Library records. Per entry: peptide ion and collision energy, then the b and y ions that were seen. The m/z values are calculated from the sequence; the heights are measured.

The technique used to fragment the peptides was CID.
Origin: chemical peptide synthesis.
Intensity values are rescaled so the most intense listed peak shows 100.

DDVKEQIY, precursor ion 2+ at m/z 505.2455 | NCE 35
182.081 ... 43% y(1)
231.061 ... 6% b(2)
295.165 ... 7% y(2)
330.130 ... 7% b(3)
358.167 ... 2% b(6)²⁺
414.709 ... 14% b(7)²⁺
423.224 ... 1% y(3)
552.266 ... 2% y(4)
587.267 ... 1% b(5)
680.361 ... 19% y(5)
715.326 ... 19% b(6)
779.430 ... 10% y(6)
828.410 ... 100% b(7)

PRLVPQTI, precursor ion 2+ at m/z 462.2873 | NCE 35
233.150 ... 22% y(2)
233.660 ... 3% b(4)²⁺
254.161 ... 10% b(2)
346.216 ... 8% b(6)²⁺
361.208 ... 2% y(3)
367.245 ... 16% b(3)
396.740 ... 100% b(7)²⁺
466.314 ... 27% b(4)
563.366 ... 2% b(5)
670.413 ... 1% y(6)
691.425 ... 39% b(6)
792.473 ... 11% b(7)

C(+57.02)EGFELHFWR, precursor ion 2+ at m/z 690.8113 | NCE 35
290.081 ... 16% b(2)
347.102 ... 25% b(3)
361.198 ... 38% y(2)
379.708 ... 4% y(5)²⁺
444.230 ... 2% y(6)²⁺
494.170 ... 8% b(4)
508.267 ... 76% y(3)
510.716 ... 4% b(8)²⁺
517.764 ... 4% y(7)²⁺
546.275 ... 66% y(8)²⁺
603.755 ... 2% b(9)²⁺
610.796 ... 6% y(9)²⁺
623.213 ... 14% b(5)
645.326 ... 100% y(4)
736.297 ... 11% b(6)
758.410 ... 52% y(5)
873.356 ... 44% b(7)
887.452 ... 54% y(6)
1020.424 ... 31% b(8)
1034.521 ... 14% y(7)
1091.542 ... 54% y(8)
1206.504 ... 13% b(9)
1220.585 ... 2% y(9)

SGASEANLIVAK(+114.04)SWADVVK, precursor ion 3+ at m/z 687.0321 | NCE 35
216.098 ... 3% b(3)
246.181 ... 3% y(2)
303.130 ... 3% b(4)
345.250 ... 3% y(3)
359.200 ... 2% y(6)²⁺
432.173 ... 3% b(5)
460.277 ... 7% y(4)
503.210 ... 4% b(6)
523.785 ... 11% y(8)²⁺
531.314 ... 12% y(5)
559.304 ... 19% y(9)²⁺
608.838 ... 29% y(10)²⁺
617.253 ... 3% b(7)
628.336 ... 4% b(12)²⁺
665.380 ... 7% y(11)²⁺
671.852 ... 5% b(13)²⁺
717.393 ... 10% y(6)
721.922 ... 4% y(12)²⁺
730.337 ... 5% b(8)
764.891 ... 4% b(14)²⁺
778.943 ... 9% y(13)²⁺
800.410 ... 4% b(15)²⁺
804.425 ... 14% y(7)
814.462 ... 20% y(14)²⁺
843.421 ... 7% b(9)
857.923 ... 5% b(16)²⁺
878.983 ... 40% y(15)²⁺
907.458 ... 4% b(17)²⁺
922.499 ... 100% y(16)²⁺
942.489 ... 5% b(10)
956.992 ... 3% b(18)²⁺
958.018 ... 23% y(17)²⁺
986.529 ... 5% y(18)²⁺
1013.526 ... 3% b(11)
1117.600 ... 2% y(9)
1216.668 ... 2% y(10)

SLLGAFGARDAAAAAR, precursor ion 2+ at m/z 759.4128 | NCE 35
246.156 ... 4% y(2)
314.207 ... 3% b(3)
317.193 ... 2% y(3)
371.229 ... 5% b(4)
388.230 ... 7% y(4)
401.220 ... 6% y(8)²⁺
436.738 ... 3% y(9)²⁺
442.266 ... 4% b(5)
459.267 ... 6% y(5)
465.249 ... 8% y(10)²⁺
530.305 ... 99% y(6)
538.783 ... 8% y(11)²⁺
565.801 ... 4% b(12)²⁺
574.302 ... 4% y(12)²⁺
589.334 ... 3% b(6)
601.320 ... 4% b(13)²⁺
602.813 ... 5% y(13)²⁺
636.838 ... 7% b(14)²⁺
645.331 ... 19% y(7)
646.356 ... 9% b(7)
659.355 ... 8% y(14)²⁺
672.357 ... 3% b(15)²⁺
715.897 ... 4% y(15)²⁺
717.393 ... 5% b(8)
872.470 ... 3% y(9)
873.494 ... 13% b(9)
929.491 ... 3% y(10)
988.521 ... 100% b(10)
1059.558 ... 38% b(11)
1076.560 ... 9% y(11)
1130.595 ... 20% b(12)
1147.597 ... 1% y(12)
1201.632 ... 10% b(13)
1204.618 ... 2% y(13)
1272.670 ... 14% b(14)
1343.707 ... 37% b(15)

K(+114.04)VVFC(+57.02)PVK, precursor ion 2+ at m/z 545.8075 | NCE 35
325.670 ... 3% y(5)²⁺
342.214 ... 29% b(2)
343.234 ... 19% y(3)
423.221 ... 3% b(6)²⁺
441.282 ... 33% b(3)
472.755 ... 2% b(7)²⁺
503.265 ... 13% y(4)
588.350 ... 7% b(4)
650.333 ... 47% y(5)
748.381 ... 15% b(5)
749.401 ... 100% y(6)
845.434 ... 1% b(6)
848.470 ... 7% y(7)
944.502 ... 12% b(7)

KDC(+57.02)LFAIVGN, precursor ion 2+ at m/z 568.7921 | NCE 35
190.082 ... 14% y(2)
289.151 ... 42% y(3)
402.235 ... 12% y(4)
424.720 ... 5% b(7)²⁺
473.272 ... 22% y(5)
474.255 ... 20% b(8)²⁺
502.765 ... 7% b(9)²⁺
517.244 ... 9% b(4)
620.340 ... 7% y(6)
664.312 ... 26% b(5)
735.349 ... 19% b(6)
848.433 ... 100% b(7)
947.502 ... 54% b(8)
1004.523 ... 18% b(9)

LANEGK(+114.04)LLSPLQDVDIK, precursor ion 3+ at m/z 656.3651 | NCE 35
260.197 ... 24% y(2)
299.171 ... 6% b(3)
359.193 ... 1% y(6)²⁺
375.224 ... 6% y(3)
415.735 ... 2% y(7)²⁺
420.732 ... 3% b(7)²⁺
428.214 ... 17% b(4)
464.261 ... 100% y(8)²⁺
474.292 ... 6% y(4)
477.274 ... 16% b(8)²⁺
485.235 ... 3% b(5)
507.777 ... 67% y(9)²⁺
520.790 ... 28% b(9)²⁺
564.319 ... 13% y(10)²⁺
569.317 ... 5% b(10)²⁺
589.319 ... 26% y(5)
620.861 ... 13% y(11)²⁺
625.859 ... 8% b(11)²⁺
689.888 ... 5% b(12)²⁺
717.378 ... 23% y(6)
727.373 ... 15% b(6)
741.930 ... 10% y(12)²⁺
747.402 ... 3% b(13)²⁺
770.441 ... 81% y(13)²⁺
796.936 ... 3% b(14)²⁺
830.462 ... 10% y(7)
834.962 ... 16% y(14)²⁺
840.457 ... 19% b(7)
854.449 ... 28% b(15)²⁺
891.983 ... 42% y(15)²⁺
910.991 ... 3% b(16)²⁺
927.515 ... 91% y(8)
953.541 ... 37% b(8)
1014.547 ... 42% y(9)
1040.573 ... 37% b(9)
1127.631 ... 5% y(10)

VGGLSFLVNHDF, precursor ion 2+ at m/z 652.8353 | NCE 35
214.119 ... 9% b(3)
281.113 ... 7% y(2)
327.203 ... 11% b(4)
372.687 ... 1% y(6)²⁺
414.235 ... 7% b(5)
418.172 ... 13% y(3)
446.222 ... 2% y(7)²⁺
489.738 ... 3% y(8)²⁺
512.782 ... 6% b(10)²⁺
532.215 ... 63% y(4)
546.280 ... 6% y(9)²⁺
561.303 ... 33% b(6)
570.296 ... 91% b(11)²⁺
574.790 ... 5% y(10)²⁺
603.301 ... 7% y(11)²⁺
631.283 ... 92% y(5)
674.387 ... 22% b(7)
744.367 ... 64% y(6)
773.456 ... 25% b(8)
887.499 ... 11% b(9)
891.436 ... 68% y(7)
978.468 ... 100% y(8)
1024.557 ... 14% b(10)
1091.552 ... 4% y(9)
1139.584 ... 7% b(11)
1148.573 ... 11% y(10)
1205.595 ... 10% y(11)